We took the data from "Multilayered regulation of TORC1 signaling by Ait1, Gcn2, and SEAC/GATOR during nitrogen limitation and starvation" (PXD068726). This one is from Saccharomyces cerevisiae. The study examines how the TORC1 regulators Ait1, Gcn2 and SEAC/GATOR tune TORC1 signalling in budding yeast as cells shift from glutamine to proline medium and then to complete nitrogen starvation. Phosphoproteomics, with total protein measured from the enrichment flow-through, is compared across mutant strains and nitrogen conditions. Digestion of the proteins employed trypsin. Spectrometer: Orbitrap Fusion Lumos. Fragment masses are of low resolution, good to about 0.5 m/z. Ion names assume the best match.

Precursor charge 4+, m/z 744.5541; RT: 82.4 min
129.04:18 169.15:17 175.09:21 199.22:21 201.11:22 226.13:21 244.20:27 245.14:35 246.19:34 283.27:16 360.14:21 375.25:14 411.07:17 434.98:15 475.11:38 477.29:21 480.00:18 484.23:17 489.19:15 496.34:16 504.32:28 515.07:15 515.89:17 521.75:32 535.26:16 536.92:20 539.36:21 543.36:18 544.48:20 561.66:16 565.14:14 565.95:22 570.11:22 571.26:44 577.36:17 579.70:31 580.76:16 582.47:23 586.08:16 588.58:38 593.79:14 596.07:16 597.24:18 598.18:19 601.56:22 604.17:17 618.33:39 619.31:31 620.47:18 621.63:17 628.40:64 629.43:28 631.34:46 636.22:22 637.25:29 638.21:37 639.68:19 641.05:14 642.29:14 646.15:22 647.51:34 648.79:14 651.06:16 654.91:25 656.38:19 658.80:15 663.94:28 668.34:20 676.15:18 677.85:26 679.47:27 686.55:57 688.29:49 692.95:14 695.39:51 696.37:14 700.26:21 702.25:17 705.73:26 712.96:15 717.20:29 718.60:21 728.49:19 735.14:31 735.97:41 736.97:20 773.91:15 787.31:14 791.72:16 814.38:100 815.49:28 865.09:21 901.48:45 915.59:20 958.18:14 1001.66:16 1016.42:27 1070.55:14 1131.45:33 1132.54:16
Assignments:
| m/z | ion |
|---|---|
| 814.38 | y7 |
| 695.39 | b13-H3PO4 2+ |
| 688.29 | y12 2+ |
| 901.48 | y8 |
| 618.33 | y5 |
| 588.58 | b11-H3PO4 2+ |
| 1131.45 | y10 |
| 579.70 | b10 2+ |
| 717.20 | y6 |
| 637.25 | b11 2+ |
| 504.32 | y4 |
| 815.49 | y7 M+1 |
| 1016.42 | y9 |
| 175.09 | y1 |
| 1132.54 | y10 M+1 |
| 375.25 | y3 |
Rank 1: ES(ph)VHNHSDGDDVDIPM(ox)DDSPVNEEAR [favoured]; ESVHNHS(ph)DGDDVDIPM(ox)DDSPVNEEAR [outside chance]
The peaks do not settle the modification site.
Protein match: Serine/arginine (SR)-type shuttling mRNA binding protein HRB1 (HRB1, P38922); Species: Saccharomyces cerevisiae; Precursor neutral mass: 2974.187 Da